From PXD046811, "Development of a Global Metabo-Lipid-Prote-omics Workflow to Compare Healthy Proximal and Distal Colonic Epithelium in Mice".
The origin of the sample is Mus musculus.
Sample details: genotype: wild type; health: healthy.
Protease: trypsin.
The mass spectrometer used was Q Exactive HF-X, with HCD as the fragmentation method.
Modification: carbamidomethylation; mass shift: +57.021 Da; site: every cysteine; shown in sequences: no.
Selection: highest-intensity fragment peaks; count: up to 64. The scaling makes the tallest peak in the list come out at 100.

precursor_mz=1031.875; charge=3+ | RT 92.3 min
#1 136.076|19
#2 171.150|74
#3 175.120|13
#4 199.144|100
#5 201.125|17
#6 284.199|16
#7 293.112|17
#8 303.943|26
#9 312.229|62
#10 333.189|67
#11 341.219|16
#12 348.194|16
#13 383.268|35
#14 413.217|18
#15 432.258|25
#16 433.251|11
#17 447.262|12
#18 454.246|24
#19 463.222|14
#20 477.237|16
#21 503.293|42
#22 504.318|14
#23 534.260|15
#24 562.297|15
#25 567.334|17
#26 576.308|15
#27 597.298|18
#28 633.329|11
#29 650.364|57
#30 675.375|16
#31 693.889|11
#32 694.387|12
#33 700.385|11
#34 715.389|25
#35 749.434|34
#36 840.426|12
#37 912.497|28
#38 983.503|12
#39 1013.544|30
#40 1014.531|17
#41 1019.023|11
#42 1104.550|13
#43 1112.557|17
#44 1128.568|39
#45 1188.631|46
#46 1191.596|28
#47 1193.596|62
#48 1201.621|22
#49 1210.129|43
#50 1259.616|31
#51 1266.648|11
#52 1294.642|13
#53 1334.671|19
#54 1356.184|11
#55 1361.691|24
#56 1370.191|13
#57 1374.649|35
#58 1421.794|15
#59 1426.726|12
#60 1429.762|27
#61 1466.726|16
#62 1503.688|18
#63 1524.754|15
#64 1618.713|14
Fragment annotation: y3 = 413.217, y7 = 840.426, y10 = 1193.596, y10++ = 597.298, y11 = 1294.642, y13 = 1466.726, y18++ = 983.503, y19++ = 1019.023, y22++ = 1210.129, y24++ = 1356.184, b2 = 199.144, b3 = 312.229, b4 = 383.268, b6 = 675.375, y22-NH3++ = 1201.621, a2 = 171.150, int. VLA = 284.199, int. LAY = 348.194, int. VLAY = 447.262, int. PVWA = 454.246, int. LAYE = 477.237, int. PVWAI = 567.334, immonium Y = 136.076
Possible sequences:
- VVLAYEPVWAIGTGK[Carbamyl]TATPQQAQEVHEK [outside chance]